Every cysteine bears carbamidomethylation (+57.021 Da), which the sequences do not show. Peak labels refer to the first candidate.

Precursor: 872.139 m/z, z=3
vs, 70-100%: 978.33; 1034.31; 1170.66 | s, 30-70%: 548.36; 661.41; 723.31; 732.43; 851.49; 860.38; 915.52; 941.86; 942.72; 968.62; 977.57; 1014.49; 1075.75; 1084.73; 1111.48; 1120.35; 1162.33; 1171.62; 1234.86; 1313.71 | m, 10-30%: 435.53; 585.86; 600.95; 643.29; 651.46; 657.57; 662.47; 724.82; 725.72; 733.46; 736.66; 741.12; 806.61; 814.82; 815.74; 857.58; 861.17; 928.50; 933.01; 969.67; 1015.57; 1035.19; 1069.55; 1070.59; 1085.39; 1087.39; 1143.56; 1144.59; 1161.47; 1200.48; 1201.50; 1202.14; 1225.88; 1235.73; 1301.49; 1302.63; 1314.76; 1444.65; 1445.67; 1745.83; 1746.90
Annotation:
y5 548.36
y6 +I 661.41
y7 +A 732.43
y8^2+ +H 435.53
y9 +V 968.62
y10 +T 1069.55
y11 +T 1170.66
y11^2+ 585.86
y12^2+ +M 651.46
y14^2+ +GL 736.66
y20^2+ 1087.39
y21^2+ +D 1144.59
b8 915.52
b9 +V 1014.49
b10 +E 1143.56
b11^2+ +G 600.95
b12 +L 1313.71
b12^2+ 657.57
b13 +M 1444.65
b16 +TTV 1745.83
b17^2+ +H 941.86
b18^2+ +A 977.57
b19^2+ +I 1034.31
b20^2+ +T 1084.73
b21^2+ +A 1120.35
b23^2+ +TQ 1234.86
y8-H2O 851.49
b17-H2O^2+ 933.01
b20-H2O^2+ 1075.75
b23-H2O^2+ 1225.88
b13^2+ or b20^3+ 723.31
y6 13C 662.47
y7 13C 733.46
y9 13C 969.67
b9 13C 1015.57
y10 13C 1070.59
y11 13C 1171.62
b12 13C 1314.76
b13 13C 1445.67
b16 13C 1746.90
Match: VINDRFGIVEGLMTTVHAITATQK
Probability correct: 0.99
Mods: none; Elemental formula: C115H192N32O35S; Cleavages seen: 17 of 23; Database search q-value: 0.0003; Residues the ladder does not order: V1-N3, R5-I8, T22-Q23

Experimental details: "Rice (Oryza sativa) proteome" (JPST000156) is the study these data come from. In terms of species, the sample is from Oryza sativa. The sample: material: undifferentiated cultured cells; extract: tryptic digest. The digesting enzyme was trypsin. Data were collected on LTQ Orbitrap. Expect fragment mass errors of up to 0.5 m/z.